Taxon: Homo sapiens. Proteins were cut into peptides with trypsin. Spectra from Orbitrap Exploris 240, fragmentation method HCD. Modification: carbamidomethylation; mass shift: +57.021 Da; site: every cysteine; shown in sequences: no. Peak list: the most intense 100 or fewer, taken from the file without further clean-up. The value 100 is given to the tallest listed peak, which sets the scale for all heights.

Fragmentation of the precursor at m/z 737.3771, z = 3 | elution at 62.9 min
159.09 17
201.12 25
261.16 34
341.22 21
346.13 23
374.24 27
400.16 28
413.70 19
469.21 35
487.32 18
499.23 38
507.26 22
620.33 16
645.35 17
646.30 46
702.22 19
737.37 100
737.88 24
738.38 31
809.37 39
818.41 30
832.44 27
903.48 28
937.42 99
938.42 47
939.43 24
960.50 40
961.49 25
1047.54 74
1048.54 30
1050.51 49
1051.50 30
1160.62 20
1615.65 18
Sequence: N(deam)FHVFYQLLSGASEELLNK (confidence 90%)
PTMs: deamidation on N1
Molecular formula: C102H152N24O31
Calculated monoisotopic mass: 2209.1055 Da
Explained intensity: 68%
Bonds covered: 13 of 18
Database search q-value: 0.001
Source protein: Unconventional myosin-Ib (MYO1B, O43795)
Organism: Homo sapiens
Order taken from the database: N1-H3, S13-E15, N18-K19
Peak annotations:
  261.16 y(2)
  374.24 y(3)
  487.32 y(4)
  832.44 y(7)
  903.48 y(8)
  960.50 y(9)
  1047.54 y(10)
  1160.62 y(11)
  400.16 b(3)
  499.23 b(4)
  646.30 b(5)
  809.37 b(6)
  937.42 b(7)
  469.21 b(7)^2
  1050.51 b(8)
  201.12 LS internal
  341.22 LLN internal
  346.13 SEE internal
  938.42 b(7)+i
  939.43 b(7)+2i
  1048.54 y(10)+i